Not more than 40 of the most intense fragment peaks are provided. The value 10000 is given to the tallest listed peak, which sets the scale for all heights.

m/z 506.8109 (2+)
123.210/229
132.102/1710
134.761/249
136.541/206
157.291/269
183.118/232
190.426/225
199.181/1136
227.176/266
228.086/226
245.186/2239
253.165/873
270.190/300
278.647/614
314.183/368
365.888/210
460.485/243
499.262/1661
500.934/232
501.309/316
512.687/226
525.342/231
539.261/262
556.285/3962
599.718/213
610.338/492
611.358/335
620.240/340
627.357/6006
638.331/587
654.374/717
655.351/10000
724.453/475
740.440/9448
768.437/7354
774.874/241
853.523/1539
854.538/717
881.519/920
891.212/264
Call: IRNDGVLLL
ID confidence: 99%
Lower-ranked matches: none
Formula: C45H81N13O13; Backbone bonds with an ion: 6 of 8; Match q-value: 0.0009; Protein: General vesicular transport factor p115 (USO1, O60763); Protein positions: 182-190; Precursor neutral mass: 1011.607 Da
Fragment matches: b6 = 655.351; a7 = 740.440; b7 = 768.437; a6 = 627.357; b5 = 556.285; y2 = 245.186; y1 = 132.102; b4 = 499.262; a8 = 853.523; b8 = 881.519; b2-NH3 = 253.165; b5 2+ = 278.647; b6-NH3 = 638.331; b2 = 270.190; y2-H2O = 227.176; b5-NH3 = 539.261

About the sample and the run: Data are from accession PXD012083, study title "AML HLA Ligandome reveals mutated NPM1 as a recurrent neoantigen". The sample is from Homo sapiens. Sample details: material: peripheral blood mononuclear cells; clinical group: acute myeloid leukemia; extract: HLA-bound peptides (immunoprecipitation). Prep note: protease digestion skipped. Which fragmentation method? HCD.